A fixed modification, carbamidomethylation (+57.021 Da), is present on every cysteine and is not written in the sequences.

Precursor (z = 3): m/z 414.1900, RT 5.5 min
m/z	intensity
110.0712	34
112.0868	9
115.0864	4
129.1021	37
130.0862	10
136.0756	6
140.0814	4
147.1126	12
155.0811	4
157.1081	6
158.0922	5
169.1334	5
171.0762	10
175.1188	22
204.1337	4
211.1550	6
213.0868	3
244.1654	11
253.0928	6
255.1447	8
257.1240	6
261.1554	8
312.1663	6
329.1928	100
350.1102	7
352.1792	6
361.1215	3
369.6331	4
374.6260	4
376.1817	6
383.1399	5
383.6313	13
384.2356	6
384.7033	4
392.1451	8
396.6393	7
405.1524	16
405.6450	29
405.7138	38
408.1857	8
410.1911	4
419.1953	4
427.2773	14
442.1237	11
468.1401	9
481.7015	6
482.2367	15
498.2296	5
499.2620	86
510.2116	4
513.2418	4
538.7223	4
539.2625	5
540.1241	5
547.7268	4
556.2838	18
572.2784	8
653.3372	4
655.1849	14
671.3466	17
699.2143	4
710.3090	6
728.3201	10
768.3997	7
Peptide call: no reliable match

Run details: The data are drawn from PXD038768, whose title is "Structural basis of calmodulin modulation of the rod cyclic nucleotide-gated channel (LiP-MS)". The material is from Bos taurus. Sample details: material: rod outer segment membranes. Proteins were subjected to digestion with trypsin. Spectra from Orbitrap Exploris 480, fragmentation method HCD.